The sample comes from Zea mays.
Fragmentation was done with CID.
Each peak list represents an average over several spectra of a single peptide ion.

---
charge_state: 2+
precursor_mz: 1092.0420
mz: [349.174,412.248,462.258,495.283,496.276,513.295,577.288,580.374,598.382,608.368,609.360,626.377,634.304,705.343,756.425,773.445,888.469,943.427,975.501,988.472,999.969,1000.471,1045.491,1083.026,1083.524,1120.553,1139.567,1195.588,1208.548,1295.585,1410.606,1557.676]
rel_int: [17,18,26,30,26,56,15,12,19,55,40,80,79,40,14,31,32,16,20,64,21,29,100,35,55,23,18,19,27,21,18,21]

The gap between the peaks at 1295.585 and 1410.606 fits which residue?
They sit 115.021 apart, and that matches aspartate (D) (residue mass 115.027).

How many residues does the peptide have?
20 residues in total.

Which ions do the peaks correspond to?
349.174 is y3; 462.258 is y4; 577.288 is y5; 634.304 is y6; 705.343 is y7; 988.472 is y9; 1045.491 is y10; 1208.548 is y11; 1295.585 is y12; 1410.606 is y13; 1557.676 is y14; 943.427 is y17++; 999.969 is y18++; 412.248 is b4; 513.295 is b5; 626.377 is b6; 773.445 is b7; 888.469 is b8; 975.501 is b9; 1195.588 is b11; 495.283 is b5-H2O; 608.368 is b6-H2O; 756.425 is b7-NH3; 1120.553 is b10-H2O; 598.382 is a6; 1083.026 is precursor-H2O++; 1083.524 is precursor-NH3++; 609.360 is b6-H2O isotope; 1000.471 is y18++ isotope

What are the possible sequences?
AILNTIFDSYGPWAGDLSSR
Conf.: 0.99

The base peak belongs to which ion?
m/z 1045.491 is labelled y10, which refers to the last 10 residues (GPWAGDLSSR), charge 1+.

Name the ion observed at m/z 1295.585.
m/z 1295.585, ion y12, the last 12 residues (SYGPWAGDLSSR), charge 1+.

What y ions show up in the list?
y3, y4, y5, y6, y7, y9, y10, y11, y12, y13, y14, y17 and y18.